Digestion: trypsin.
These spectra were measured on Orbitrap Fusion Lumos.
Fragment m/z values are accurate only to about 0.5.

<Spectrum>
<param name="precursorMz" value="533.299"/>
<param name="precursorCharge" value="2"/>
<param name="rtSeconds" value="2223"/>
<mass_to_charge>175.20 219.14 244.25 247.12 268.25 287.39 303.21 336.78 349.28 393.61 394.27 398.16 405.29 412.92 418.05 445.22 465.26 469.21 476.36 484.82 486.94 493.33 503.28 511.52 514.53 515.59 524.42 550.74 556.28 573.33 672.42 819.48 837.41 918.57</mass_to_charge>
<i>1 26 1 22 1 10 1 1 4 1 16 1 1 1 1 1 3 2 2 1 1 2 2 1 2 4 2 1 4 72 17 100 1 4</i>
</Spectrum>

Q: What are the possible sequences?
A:
- FVFVPAVMR (99%)

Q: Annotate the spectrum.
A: y1+ 175.20, y3+ 405.29, y4+ 476.36, y5+ 573.33, y5++ 287.39, y6+ 672.42, y7+ 819.48, y8+ 918.57, b2+ 247.12, b3+ 394.27, b4+ 493.33, y5-NH3+ 556.28, a2+ 219.14, a4+ 465.26

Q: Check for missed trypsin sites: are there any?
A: Missed sites: 0.

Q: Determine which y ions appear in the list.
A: y1, y3, y4, y5, y6, y7 and y8.

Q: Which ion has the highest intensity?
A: mz=819.48; ion=y7+; description=the last 7 residues (FVPAVMR), charge 1+

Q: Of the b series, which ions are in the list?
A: b2, b3 and b4.